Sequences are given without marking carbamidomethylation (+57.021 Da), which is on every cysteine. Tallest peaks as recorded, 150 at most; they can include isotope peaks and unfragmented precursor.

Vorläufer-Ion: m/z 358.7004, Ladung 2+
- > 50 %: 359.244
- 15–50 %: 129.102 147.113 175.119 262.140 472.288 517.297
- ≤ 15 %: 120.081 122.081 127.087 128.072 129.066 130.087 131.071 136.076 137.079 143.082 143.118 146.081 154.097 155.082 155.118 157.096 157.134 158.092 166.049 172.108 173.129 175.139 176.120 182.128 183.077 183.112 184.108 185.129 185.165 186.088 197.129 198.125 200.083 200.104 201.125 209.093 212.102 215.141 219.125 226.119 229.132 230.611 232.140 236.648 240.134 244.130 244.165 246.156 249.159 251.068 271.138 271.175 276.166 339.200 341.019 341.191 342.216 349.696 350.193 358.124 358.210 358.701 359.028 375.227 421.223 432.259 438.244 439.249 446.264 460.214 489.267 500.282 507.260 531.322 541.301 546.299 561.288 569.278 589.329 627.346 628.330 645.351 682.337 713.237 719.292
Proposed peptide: AQAALDK
How sure: high, 99%
Could also be: none
Mods: none
Precursor error: -0.3 ppm
Explained intensity: 34%
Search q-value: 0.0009
Residues whose order the peaks leave open: none
Peak identities:
147.113,y1
262.140,y2
375.227,y3
446.264,y4
517.297,y5
645.351,y6
200.104,b2
271.138,b3
129.102,y1-H2O
130.087,y1-NH3
244.130,y2-H2O
627.346,y6-H2O
628.330,y6-NH3
183.077,b2-NH3
172.108,a2
349.696,parent-H2O(2+)
350.193,parent-NH3(2+)
358.701,parent(2+)

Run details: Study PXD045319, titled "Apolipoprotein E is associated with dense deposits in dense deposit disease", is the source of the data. Sampled organism(s): Homo sapiens. Sample conditions: material: laser-microdissected glomeruli (FFPE kidney biopsy). The protein sample was treated with trypsin for digestion.